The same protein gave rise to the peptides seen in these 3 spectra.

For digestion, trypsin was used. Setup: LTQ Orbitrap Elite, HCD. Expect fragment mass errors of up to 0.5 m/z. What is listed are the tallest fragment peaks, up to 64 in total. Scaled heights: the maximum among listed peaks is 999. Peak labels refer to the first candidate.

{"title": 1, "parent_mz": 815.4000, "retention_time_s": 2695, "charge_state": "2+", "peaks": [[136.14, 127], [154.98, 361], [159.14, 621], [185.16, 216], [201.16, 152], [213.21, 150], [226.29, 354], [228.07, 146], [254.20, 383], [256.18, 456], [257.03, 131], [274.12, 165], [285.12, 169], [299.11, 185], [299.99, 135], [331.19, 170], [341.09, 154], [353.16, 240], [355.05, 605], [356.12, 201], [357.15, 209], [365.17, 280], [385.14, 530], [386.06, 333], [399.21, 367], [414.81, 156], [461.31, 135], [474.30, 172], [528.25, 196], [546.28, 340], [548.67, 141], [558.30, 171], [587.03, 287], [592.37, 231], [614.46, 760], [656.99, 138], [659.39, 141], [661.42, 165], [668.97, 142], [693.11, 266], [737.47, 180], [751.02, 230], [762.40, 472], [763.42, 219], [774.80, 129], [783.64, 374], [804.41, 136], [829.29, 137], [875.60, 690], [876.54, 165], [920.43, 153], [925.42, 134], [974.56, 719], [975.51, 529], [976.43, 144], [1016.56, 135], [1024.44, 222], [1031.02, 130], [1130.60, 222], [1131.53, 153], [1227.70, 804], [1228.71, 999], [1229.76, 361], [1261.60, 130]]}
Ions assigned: y3 +HDK (399.21) | y4 +F (546.28) | y5 +D (661.42) | y6 +T (762.40) | y7 +I (875.60) | y8 +V (974.56) | y10 +GV (1130.60) | y11 +P (1227.70) | y11^2 (614.46) | b2 +WS (274.12) | b2-H2O (256.18) | b3-H2O (385.14) | b7-H2O (737.47) | y6 M+1 (763.42) | y7 M+1 (876.54) | y8 M+1 (975.51) | y10 M+1 (1131.53)
Proposed peptide: WSEPGVVITDFHDK
How sure: 99%

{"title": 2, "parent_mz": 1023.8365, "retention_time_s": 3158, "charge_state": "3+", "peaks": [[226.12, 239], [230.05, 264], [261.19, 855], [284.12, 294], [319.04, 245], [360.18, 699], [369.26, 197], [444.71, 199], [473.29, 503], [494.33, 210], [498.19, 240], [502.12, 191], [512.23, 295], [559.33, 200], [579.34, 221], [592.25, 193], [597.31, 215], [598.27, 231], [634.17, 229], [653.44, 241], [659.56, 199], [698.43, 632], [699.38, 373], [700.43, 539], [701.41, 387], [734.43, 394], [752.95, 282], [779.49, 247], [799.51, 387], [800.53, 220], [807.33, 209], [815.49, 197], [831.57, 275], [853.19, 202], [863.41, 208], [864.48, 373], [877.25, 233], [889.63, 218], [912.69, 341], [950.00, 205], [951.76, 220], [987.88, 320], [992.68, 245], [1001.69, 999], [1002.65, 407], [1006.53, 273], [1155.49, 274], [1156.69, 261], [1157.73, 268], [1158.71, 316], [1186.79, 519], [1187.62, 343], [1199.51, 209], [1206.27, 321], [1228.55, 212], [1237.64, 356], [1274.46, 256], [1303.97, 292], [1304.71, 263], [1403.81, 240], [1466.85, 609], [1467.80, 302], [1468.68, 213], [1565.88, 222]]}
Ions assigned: y2 +NK (261.19) | y3 +V (360.18) | y4 +L (473.29) | y6 +NL (700.43) | y7 +V (799.51) | y8 +L (912.69) | y10 +DE (1156.69) | y12 +YM(+15.99) (1466.85) | y13 +V (1565.88) | y20^2 (1186.79) | b3 +DAP (284.12) | b6 +LSL (597.31) | b7 +T (698.43) | b14^2 (752.95) | b6-H2O (579.34) | a4 (369.26) | b7 M+1 (699.38) | y7 M+1 (800.53) | y12 M+1 (1467.80)
Proposed peptide: DAPLSLTPDTTDNYVYM(+15.99)DELVNLLVNK
How sure: 99%

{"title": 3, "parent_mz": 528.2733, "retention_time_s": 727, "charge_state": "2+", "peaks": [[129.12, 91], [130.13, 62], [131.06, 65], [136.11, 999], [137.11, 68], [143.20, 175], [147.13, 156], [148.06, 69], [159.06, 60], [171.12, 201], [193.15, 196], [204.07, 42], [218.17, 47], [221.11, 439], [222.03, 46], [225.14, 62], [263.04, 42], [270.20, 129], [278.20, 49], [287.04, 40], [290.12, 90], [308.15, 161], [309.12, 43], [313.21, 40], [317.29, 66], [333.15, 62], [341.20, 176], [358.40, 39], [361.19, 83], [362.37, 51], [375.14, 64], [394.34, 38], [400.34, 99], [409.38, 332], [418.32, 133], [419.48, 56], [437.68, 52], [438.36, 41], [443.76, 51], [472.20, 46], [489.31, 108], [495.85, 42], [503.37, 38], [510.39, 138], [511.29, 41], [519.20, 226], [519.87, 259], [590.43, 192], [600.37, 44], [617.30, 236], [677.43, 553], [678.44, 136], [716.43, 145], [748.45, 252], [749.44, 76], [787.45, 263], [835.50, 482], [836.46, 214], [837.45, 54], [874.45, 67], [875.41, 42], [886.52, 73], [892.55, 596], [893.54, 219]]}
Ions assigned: y1 +K (147.13) | y3 +GI (317.29) | y4 +T (418.32) | y5 +A (489.31) | y6 +T (590.43) | y7 +S (677.43) | y8 +A (748.45) | y9 +S (835.50) | y10 +G (892.55) | b2 +YG (221.11) | b3 +S (308.15) | y1-H2O (129.12) | y4-H2O (400.34) | y9-H2O^2 (409.38) | y10-H2O (874.45) | b3-H2O (290.12) | b4-H2O (361.19) | a2 (193.15) | precursor-H2O^2 (519.20) | y7 M+1 (678.44) | y8 M+1 (749.44) | y9 M+1 (836.46) | y10 M+1 (893.54)
Proposed peptide: YGSASTATGIK
How sure: 99%

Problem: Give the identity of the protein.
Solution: cellulase (Ccel_0429, B8I5Z5, Ruminiclostridium cellulolyticum).

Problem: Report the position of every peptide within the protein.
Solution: WSEPGVVITDFHDK (112-125), DAPLSLTPDTTDNYVYMDELVNLLVNK (171-197), YGSASTATGIK (198-208).

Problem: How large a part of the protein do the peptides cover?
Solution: The peptides cover 52 of the 861 residues, i.e. 6%.